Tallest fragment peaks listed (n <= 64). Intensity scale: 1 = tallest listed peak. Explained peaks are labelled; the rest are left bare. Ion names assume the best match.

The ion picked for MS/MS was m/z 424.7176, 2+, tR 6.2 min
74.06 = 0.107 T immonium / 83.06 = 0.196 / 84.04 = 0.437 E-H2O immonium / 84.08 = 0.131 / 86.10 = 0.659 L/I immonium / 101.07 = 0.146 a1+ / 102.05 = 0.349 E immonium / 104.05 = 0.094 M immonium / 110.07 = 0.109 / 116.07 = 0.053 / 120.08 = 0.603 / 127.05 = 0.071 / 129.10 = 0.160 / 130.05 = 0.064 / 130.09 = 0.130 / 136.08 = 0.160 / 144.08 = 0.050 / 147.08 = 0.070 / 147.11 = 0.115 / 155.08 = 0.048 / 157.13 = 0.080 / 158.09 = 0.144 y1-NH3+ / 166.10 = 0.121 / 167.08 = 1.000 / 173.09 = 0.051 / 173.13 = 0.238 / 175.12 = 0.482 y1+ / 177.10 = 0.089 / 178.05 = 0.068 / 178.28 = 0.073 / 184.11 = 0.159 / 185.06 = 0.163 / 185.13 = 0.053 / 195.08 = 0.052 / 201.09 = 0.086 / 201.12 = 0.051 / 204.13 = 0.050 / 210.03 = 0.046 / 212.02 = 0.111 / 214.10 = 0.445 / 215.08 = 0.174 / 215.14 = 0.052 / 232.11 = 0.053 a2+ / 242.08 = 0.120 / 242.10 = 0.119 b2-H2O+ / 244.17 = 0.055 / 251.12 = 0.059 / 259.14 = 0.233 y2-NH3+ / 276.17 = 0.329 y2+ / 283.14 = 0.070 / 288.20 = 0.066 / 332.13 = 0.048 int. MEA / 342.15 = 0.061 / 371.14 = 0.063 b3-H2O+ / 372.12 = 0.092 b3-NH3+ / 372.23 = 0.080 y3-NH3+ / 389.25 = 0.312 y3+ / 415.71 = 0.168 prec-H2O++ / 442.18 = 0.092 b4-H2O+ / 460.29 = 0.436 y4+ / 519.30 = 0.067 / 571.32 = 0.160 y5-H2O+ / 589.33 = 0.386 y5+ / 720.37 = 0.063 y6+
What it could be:
  QMEALTR	99%
Modifications: none
Chemical formula: C34H61N11O12S
Precursor mass error: -1.8 ppm
Backbone bonds with an ion: 6 of 6
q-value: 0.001
Source protein: C-type lectin domain family 11 member A (CLEC11A, Q9Y240)
Location: 219-225
Measured neutral mass: 847.421 Da

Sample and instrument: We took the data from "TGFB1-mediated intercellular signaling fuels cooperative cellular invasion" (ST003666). The sample material stems from Homo sapiens. Sample conditions: material: conditioned medium; strain: leader subpopulation. The digesting enzyme was trypsin. Instrument and fragmentation method: Thermo Orbitrap Fusion Lumos Tribrid, HCD.